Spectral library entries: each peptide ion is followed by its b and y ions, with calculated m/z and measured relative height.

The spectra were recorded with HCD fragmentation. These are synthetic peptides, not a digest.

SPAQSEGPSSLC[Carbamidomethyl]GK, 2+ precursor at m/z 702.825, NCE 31
147.113	116	y(1)
185.092	543	b(2)
204.134	280	y(2)
256.129	503	b(3)
364.165	533	y(3)
384.188	477	b(4)
403.197	46	y(8)(2+)
471.220	147	b(5)
477.249	173	y(4)
564.281	164	y(5)
575.264	98	y(11)(2+)
600.262	175	b(6)
651.313	119	y(6)
657.284	95	b(7)
659.309	504	y(13)(2+)
748.366	445	y(7)
805.387	883	y(8)
928.401	42	b(10)
934.430	345	y(9)
1021.462	999	y(10)
1149.521	303	y(11)
1201.515	44	b(12)
1220.558	312	y(12)

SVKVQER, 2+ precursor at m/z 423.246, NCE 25
175.119	62	y(1)
187.108	158	b(2)
304.162	24	y(2)
315.203	47	b(3)
330.195	999	y(5)(2+)
379.730	104	y(6)(2+)
414.271	72	b(4)
432.220	274	y(3)
531.289	614	y(4)
542.330	5	b(5)
659.383	766	y(5)
671.372	20	b(6)
758.452	9	y(6)

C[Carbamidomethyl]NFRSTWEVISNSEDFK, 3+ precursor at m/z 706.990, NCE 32
147.113	65	y(1)
275.081	46	b(2)
294.181	204	y(2)
383.669	23	b(6)(2+)
409.208	104	y(3)
470.225	28	y(8)(2+)
476.708	120	b(7)(2+)
538.251	50	y(4)
541.230	447	b(8)(2+)
578.250	33	b(4)
590.764	101	b(9)(2+)
625.283	135	y(5)
665.282	28	b(5)
739.326	249	y(6)
766.330	233	b(6)
826.358	999	y(7)
922.944	24	y(15)(2+)
939.442	564	y(8)
952.409	265	b(7)
1038.510	216	y(9)
1081.452	628	b(8)
1167.553	58	y(10)
1180.520	316	b(9)
1293.604	26	b(10)

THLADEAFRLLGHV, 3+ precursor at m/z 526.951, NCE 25
118.086	27	y(1)
212.121	4	b(4)(2+)
239.114	782	b(2)
255.145	44	y(2)
312.167	75	y(3)
352.198	213	b(3)
421.256	6	y(7)(2+)
423.235	21	b(4)
425.251	14	y(4)
456.774	72	y(8)(2+)
521.296	375	y(9)(2+)
538.262	65	b(5)
538.335	10	y(5)
577.801	32	b(10)(2+)
578.809	64	y(10)(2+)
614.328	405	y(11)(2+)
634.343	26	b(11)(2+)
662.854	167	b(12)(2+)
667.305	21	b(6)
670.870	999	y(12)(2+)
694.436	9	y(6)
731.383	58	b(13)(2+)
738.342	7	b(7)
739.399	10	y(13)(2+)
841.504	9	y(7)
912.541	4	y(8)
1156.611	3	y(10)
1324.701	6	b(12)